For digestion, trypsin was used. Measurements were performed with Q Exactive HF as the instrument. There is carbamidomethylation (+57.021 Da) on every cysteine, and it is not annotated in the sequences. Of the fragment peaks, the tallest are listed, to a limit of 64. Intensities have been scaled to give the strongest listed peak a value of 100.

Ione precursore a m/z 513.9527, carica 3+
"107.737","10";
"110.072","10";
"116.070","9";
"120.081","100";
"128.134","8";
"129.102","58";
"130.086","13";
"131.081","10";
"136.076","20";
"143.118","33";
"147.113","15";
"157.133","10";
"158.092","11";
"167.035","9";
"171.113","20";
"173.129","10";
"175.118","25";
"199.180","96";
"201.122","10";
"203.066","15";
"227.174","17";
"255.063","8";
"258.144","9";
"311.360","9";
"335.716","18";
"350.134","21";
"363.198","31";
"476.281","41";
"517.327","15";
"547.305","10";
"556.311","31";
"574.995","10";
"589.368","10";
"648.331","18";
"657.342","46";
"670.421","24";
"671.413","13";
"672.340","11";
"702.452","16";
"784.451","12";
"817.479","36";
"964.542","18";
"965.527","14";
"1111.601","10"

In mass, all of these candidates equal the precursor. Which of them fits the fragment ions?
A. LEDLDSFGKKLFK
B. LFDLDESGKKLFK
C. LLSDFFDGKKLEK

C, which is LLSDFFDGKKLEK.

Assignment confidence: very strong
Peak assignments: imm. F 120.08 | y1-H2O 129.10 | y1-NH3 130.09 | y1 147.11 | internal-LS-CO 173.13 | a2 199.18 | internal-LS 201.12 | internal-SD 203.07 | b2 227.17 | y2-H2O 258.14 | internal-SDF 350.13 | y4 517.33 | y9-H2O^2+ 547.31 | y9^2+ 556.31 | y11-H2O^2+ 648.33 | y11^2+ 657.34 | y6 702.45 | y7 817.48 | y8 964.54 | y9 1111.60